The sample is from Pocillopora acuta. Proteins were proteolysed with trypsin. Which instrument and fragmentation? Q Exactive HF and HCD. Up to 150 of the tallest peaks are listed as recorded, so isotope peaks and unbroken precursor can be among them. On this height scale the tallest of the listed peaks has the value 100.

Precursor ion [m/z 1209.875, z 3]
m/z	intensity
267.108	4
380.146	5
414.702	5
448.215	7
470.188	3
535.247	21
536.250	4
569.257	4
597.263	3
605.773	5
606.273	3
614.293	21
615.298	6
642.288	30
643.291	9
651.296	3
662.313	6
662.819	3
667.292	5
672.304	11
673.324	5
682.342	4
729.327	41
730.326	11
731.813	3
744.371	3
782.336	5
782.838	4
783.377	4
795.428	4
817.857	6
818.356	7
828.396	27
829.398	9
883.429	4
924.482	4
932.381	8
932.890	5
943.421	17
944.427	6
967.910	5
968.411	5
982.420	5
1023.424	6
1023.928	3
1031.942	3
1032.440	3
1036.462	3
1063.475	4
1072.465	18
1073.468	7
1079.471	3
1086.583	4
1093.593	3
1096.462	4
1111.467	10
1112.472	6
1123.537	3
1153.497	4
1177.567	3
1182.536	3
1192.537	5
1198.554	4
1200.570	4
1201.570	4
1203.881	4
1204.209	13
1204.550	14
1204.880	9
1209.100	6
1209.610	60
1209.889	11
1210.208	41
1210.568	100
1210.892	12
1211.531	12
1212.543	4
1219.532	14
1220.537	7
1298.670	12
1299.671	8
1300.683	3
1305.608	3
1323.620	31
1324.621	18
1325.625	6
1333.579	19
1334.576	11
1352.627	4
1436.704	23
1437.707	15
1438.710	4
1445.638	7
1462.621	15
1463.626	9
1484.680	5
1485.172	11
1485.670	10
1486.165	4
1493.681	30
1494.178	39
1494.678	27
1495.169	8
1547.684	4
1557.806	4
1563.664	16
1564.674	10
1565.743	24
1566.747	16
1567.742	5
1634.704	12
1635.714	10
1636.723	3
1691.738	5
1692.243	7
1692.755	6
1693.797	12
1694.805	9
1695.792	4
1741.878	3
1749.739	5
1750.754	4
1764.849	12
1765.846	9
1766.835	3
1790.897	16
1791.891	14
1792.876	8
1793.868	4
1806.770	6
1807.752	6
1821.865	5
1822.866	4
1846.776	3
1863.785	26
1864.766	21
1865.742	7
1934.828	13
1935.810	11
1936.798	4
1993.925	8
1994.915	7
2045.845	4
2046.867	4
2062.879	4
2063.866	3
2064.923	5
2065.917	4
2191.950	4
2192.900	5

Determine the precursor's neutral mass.
Subtract 1.00728 from the m/z and multiply the result by 3: 3626.603 Da.

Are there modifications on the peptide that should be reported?
None to report.

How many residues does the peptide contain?
Number of residues: 34.

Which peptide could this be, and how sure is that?
FLDEHPGGEEVLLEQAGGDATENFEDVGHSSDAR
Posterior probability: 99%

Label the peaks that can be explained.
* 448.215 = y4
* 535.247 = y5
* 672.304 = y6
* 729.327 = y7
* 828.396 = y8
* 414.702 = y8(2+)
* 943.421 = y9
* 1072.465 = y10
* 1219.532 = y11
* 1333.579 = y12
* 667.292 = y12(2+)
* 1462.621 = y13
* 731.813 = y13(2+)
* 1563.664 = y14
* 782.336 = y14(2+)
* 1634.704 = y15
* 817.857 = y15(2+)
* 1749.739 = y16
* 1806.770 = y17
* 1863.785 = y18
* 932.381 = y18(2+)
* 1934.828 = y19
* 967.910 = y19(2+)
* 2062.879 = y20
* 1031.942 = y20(2+)
* 1096.462 = y21(2+)
* 1493.681 = y29(2+)
* 642.288 = b5
* 982.420 = b9
* 1111.467 = b10
* 605.773 = b11(2+)
* 1323.620 = b12
* 662.313 = b12(2+)
* 1436.704 = b13
* 1565.743 = b14
* 783.377 = b14(2+)
* 1693.797 = b15
* 1764.849 = b16
* 1821.865 = b17
* 1993.925 = b19
* 1691.738 = b32(2+)
* 2045.845 = y20-NH3
* 1023.424 = y20-NH3(2+)
* 1484.680 = y29-H2O(2+)
* 1485.172 = y29-NH3(2+)
* 1192.537 = b11-H2O
* 1305.608 = b12-H2O
* 614.293 = a5
* 1793.868 = a17
* 1203.881 = precursor-H2O(3+)
* 1204.209 = precursor-NH3(3+)
* 267.108 = internal-EH
* 470.188 = internal-PGGEE
* 569.257 = internal-PGGEEV
* 536.250 = y5 M+1
* 606.273 = b11(2+) M+1
* 615.298 = a5 M+1
* 643.291 = b5 M+1
* 662.819 = b12(2+) M+1
* 730.326 = y7 M+1
* 782.838 = y14(2+) M+1
* 818.356 = y15(2+) M+1
* 829.398 = y8 M+1
* 932.890 = y18(2+) M+1
* 944.427 = y9 M+1
* 968.411 = y19(2+) M+1
* 1023.928 = y20-NH3(2+) M+1
* 1032.440 = y20(2+) M+1
* 1073.468 = y10 M+1
* 1112.472 = b10 M+1
* 1204.550 = precursor-NH3(3+) M+1
* 1204.880 = precursor-NH3(3+) M+2
* 1220.537 = y11 M+1
* 1324.621 = b12 M+1
* 1325.625 = b12 M+2
* 1334.576 = y12 M+1
* 1437.707 = b13 M+1
* 1438.710 = b13 M+2
* 1463.626 = y13 M+1
* 1485.670 = y29-NH3(2+) M+1
* 1486.165 = y29-NH3(2+) M+2
* 1494.178 = y29(2+) M+1
* 1494.678 = y29(2+) M+2
* 1495.169 = y29(2+) M+3
* 1564.674 = y14 M+1
* 1566.747 = b14 M+1
* 1567.742 = b14 M+2
* 1635.714 = y15 M+1
* 1636.723 = y15 M+2
* 1692.243 = b32(2+) M+1
* 1692.755 = b32(2+) M+2
* 1694.805 = b15 M+1
* 1750.754 = y16 M+1
* 1765.846 = b16 M+1
* 1766.835 = b16 M+2
* 1822.866 = b17 M+1
* 1994.915 = b19 M+1
* 2063.866 = y20 M+1